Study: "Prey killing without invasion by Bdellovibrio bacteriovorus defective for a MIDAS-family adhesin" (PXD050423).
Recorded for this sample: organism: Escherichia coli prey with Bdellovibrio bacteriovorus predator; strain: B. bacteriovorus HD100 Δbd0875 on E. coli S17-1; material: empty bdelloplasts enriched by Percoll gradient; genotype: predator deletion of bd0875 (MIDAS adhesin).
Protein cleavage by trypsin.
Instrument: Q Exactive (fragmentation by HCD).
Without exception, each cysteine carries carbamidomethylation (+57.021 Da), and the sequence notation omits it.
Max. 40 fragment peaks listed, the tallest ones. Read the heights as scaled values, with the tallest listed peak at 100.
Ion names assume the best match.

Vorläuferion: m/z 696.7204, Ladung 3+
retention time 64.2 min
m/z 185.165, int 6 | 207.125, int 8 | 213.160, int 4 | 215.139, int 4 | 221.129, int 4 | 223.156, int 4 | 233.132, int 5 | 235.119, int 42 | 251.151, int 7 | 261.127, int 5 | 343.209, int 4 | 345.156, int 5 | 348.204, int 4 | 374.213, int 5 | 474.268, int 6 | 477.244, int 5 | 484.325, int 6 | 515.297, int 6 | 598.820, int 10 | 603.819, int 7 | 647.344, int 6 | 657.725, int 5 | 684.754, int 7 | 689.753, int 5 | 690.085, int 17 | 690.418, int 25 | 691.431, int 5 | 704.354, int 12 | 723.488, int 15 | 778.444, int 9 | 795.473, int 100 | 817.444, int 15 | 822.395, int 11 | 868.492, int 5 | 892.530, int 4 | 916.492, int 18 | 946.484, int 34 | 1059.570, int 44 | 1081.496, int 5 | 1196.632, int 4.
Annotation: 207.125 = internal-PH-CO, 215.139 = internal-IT, 223.156 = internal-HL-CO, 235.119 = internal-PH, 251.151 = internal-HL, 348.204 = internal-PHL, 474.268 = y4, 477.244 = internal-PHLE, 484.325 = b4, 515.297 = b9²⁺, 598.820 = y10²⁺, 647.344 = y11²⁺, 704.354 = y6, 778.444 = b7-NH3, 795.473 = b7, 817.444 = y7, 892.530 = b8, 946.484 = y8, 1059.570 = y9, 1196.632 = y10
First choice: RITLPVDPHLEITEIADR
How sure: 90%
Calculated monoisotopic mass: 2087.1375 Da
Mass error: +0.9 ppm
Matched intensity: 67%
Bond coverage: 8 of 17
Order taken from the database: R1-L4, P5-D7, T13-E14, I15-R18